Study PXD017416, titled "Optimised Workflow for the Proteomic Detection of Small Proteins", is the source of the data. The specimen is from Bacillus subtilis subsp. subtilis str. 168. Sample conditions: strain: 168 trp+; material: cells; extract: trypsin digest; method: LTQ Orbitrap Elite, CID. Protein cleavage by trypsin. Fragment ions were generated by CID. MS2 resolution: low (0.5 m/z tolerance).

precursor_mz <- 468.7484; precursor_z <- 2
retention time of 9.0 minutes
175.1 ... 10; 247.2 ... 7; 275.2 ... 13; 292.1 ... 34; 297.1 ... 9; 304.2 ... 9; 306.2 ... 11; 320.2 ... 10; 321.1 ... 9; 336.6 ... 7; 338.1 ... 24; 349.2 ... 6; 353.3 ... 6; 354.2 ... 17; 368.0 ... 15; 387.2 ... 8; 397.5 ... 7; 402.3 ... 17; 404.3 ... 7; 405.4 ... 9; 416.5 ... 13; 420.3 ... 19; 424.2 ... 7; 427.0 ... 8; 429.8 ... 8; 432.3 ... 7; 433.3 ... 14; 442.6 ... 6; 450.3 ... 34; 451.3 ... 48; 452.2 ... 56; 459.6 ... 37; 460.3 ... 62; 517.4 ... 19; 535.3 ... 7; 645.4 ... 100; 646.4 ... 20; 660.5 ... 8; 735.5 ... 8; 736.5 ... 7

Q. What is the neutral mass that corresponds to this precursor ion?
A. Evaluating 2 × (m/z − 1.00728) gives 935.482 Da.

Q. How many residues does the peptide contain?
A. Residue count: 7.

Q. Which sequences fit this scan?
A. YKQDVQR, 95%

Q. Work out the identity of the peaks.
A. y1 175.1, y4 517.4, y5 645.4, y6²⁺ 387.2, b2 292.1, b3 420.3, b4 535.3, b2-NH3 275.2, y3 or b3-H2O 402.3, parent-H2O²⁺ 459.6, y5 M+1 646.4

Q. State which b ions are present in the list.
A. b2, b3 and b4.

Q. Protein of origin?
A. Surfactin synthase subunit 2 (srfAB, Q04747), residues 107 to 113.

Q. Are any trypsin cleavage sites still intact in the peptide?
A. After K2; 1 in total.